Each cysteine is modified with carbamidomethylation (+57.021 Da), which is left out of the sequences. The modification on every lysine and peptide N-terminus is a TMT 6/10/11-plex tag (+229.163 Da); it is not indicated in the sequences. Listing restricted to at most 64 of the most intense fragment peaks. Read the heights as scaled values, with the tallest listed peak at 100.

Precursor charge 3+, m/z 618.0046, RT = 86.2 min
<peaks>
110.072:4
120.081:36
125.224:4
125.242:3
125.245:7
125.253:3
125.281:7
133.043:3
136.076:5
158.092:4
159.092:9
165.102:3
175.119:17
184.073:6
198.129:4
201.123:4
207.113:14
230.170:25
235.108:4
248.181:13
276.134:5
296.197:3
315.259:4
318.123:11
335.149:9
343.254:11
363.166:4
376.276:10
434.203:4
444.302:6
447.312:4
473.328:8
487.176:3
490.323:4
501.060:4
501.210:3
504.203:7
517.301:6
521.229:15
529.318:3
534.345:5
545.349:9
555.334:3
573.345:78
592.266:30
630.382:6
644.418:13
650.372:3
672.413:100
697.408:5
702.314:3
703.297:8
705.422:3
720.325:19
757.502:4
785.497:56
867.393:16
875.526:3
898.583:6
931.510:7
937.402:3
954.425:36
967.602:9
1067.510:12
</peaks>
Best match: ITEVIISFQAWCR (99%)
Share of listed intensity explained: 81%
Bonds covered: 12 of 12
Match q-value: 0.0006
Protein match: Myosin-9 (myh9b, A0A8C5AF07)
Protein positions: 806-818
What each peak is:
mz,ion
672.413,b4
573.345,b3
785.497,b5
120.081,imm F
954.425,y7
592.266,y4
230.170,cleaved tag
720.325,y5
175.119,y1
867.393,y6
521.229,y3
207.113,internal SF-CO
644.418,a4
1067.510,y8
318.123,y2-NH3
343.254,b1
335.149,y2
545.349,a3
159.092,imm W
967.602,b7-H2O
703.297,y5-NH3
504.203,y3-NH3
898.583,b6
444.302,b2
276.134,internal FQ
315.259,a1
757.502,a5
363.166,internal SFQ
235.108,internal SF
434.203,y6 2+
201.123,internal IS
158.092,y1-NH3
133.043,imm C(cam)
555.334,b3-H2O
937.402,y7-NH3

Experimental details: Species sampled: Gadus morhua. The sample: material: liver. The proteins had been digested by trypsin. Fragmentation: HCD; instrument: Q Exactive.